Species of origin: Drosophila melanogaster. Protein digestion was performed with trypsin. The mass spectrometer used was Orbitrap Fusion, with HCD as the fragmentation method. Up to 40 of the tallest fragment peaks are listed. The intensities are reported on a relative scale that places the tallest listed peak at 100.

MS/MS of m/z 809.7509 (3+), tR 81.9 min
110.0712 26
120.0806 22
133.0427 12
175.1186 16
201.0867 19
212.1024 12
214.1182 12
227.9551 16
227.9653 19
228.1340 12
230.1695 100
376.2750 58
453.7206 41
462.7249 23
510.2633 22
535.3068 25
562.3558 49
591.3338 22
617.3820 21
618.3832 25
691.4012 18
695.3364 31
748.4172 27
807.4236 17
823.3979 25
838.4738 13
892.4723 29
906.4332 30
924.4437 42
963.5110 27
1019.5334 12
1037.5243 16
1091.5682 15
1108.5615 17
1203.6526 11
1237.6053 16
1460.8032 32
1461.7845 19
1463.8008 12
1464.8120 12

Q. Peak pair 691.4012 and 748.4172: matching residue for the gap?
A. Gap: 57.0160 | Match: glycine (G) | Residue mass: 57.0215

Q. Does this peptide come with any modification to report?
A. Yes, the peptide bears a TMT 6/10/11-plex tag on the N-terminus, carbamidomethylation on C4 and a TMT 6/10/11-plex tag on K18.

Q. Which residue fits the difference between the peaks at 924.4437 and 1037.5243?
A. The two peaks differ by 113.0806; this matches leucine or isoleucine (L/I), residue mass 113.0841.

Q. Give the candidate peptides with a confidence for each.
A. (tmt)-ASFC(cam)QTIAEVQAGSGEWK(tmt), very high, 99%

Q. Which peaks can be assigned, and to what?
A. [(120.0806, "immonium F"), (133.0427, "immonium C(cam)"), (201.0867, "AE internal"), (228.1340, "VQ internal"), (230.1695, "intact tag"), (376.2750, "y1"), (535.3068, "b3"), (562.3558, "y2"), (691.4012, "y3"), (695.3364, "b4"), (748.4172, "y4"), (823.3979, "b5"), (892.4723, "y6"), (906.4332, "b6-H2O"), (924.4437, "b6"), (963.5110, "y7"), (1037.5243, "b7"), (1091.5682, "y8"), (1108.5615, "b8"), (1237.6053, "b9")]

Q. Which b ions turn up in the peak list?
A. b3, b4, b5, b6, b7, b8 and b9.

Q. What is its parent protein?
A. Cytochrome c oxidase subunit 4 (COX4, Q9VIQ8), residues 97 to 114.

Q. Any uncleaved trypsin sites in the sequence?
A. Missed cleavages: none.

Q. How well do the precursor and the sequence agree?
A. The m/z calculates to 809.7508, so the error is +0.1 ppm.